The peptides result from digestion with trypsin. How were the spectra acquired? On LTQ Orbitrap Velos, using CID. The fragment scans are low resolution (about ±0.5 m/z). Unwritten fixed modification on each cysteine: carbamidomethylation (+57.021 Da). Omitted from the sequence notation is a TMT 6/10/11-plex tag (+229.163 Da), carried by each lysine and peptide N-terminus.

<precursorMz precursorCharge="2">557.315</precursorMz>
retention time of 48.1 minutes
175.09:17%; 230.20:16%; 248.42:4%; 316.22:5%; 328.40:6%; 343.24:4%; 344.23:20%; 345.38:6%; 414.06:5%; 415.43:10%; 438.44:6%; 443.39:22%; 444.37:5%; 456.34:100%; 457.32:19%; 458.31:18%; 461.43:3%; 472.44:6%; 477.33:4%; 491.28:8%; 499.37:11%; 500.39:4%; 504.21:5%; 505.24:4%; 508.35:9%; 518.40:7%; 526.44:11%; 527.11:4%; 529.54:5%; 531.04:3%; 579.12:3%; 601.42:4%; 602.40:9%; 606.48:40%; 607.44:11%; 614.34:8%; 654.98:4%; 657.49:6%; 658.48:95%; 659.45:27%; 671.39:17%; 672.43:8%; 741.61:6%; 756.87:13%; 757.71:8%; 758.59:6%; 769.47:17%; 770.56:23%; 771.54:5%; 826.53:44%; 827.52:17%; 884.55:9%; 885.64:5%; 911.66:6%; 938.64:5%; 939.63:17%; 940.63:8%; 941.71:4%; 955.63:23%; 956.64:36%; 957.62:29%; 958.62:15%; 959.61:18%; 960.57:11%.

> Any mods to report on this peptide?
No, nothing to report.

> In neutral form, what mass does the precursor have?
1112.615 Da [(m/z − 1.00728) × 2].

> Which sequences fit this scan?
* NVYYGIR: 0.99

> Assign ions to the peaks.
y1 175.09, y4 508.35, y5 671.39, y6 770.56, b1 344.23, b2 443.39, b3 606.48, b4 769.47, b5 826.53, b6 939.63, y4-NH3 491.28, a1 316.22, a2 415.43, a6 911.66, b2 iso1 444.37, b3 iso1 607.44, y5 iso1 672.43, y6 iso1 771.54, b5 iso1 827.52, b6 iso1 940.63

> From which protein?
transketolase (PCAL00307_LOCUS8523, A0A7S4E6F1), residues 462 to 468; it is shared, with other genes numbering 1.